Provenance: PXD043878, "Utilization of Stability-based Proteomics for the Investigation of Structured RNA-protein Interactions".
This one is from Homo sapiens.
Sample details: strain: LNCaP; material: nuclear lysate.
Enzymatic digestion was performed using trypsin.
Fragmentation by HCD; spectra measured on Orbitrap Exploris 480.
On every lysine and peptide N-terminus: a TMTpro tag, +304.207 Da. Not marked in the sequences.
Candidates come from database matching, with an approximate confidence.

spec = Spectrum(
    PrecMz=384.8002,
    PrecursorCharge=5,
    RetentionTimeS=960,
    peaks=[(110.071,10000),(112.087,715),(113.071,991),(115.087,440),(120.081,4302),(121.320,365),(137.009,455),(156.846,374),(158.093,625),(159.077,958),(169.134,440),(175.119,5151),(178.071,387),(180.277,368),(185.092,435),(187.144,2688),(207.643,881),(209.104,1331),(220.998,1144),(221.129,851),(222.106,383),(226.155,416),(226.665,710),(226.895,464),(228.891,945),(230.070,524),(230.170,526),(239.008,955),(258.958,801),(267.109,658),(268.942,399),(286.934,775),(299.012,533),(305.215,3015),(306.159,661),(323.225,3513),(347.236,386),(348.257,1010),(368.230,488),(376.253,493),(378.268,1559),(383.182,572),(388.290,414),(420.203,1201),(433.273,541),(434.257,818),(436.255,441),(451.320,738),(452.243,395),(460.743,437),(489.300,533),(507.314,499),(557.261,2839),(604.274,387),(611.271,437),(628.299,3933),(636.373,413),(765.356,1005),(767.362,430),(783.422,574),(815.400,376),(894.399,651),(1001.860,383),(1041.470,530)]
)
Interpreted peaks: 175.119 y1 | 306.159 y2 | 420.203 y3 | 557.261 y4 | 628.299 y5 | 765.356 y6 | 383.182 y6++ | 894.399 y7 | 1041.470 y8 | 158.093 y1-NH3 | 611.271 y5-NH3 | 378.268 a1 | 159.077 int(GT) | 209.104 int(HA) | 267.109 int(EH) | 110.071 immonium H | 112.087 immonium R-NH3 | 120.081 immonium F | 305.215 whole tag
Call: TGTITTFEHAHNMR
Confidence: very high
Not ruled out: nothing close
PTMs: only the fixed ones; Share of listed intensity explained: 57%; Observed mass: 1918.965 Da; Residues whose order the peaks leave open: T1-T6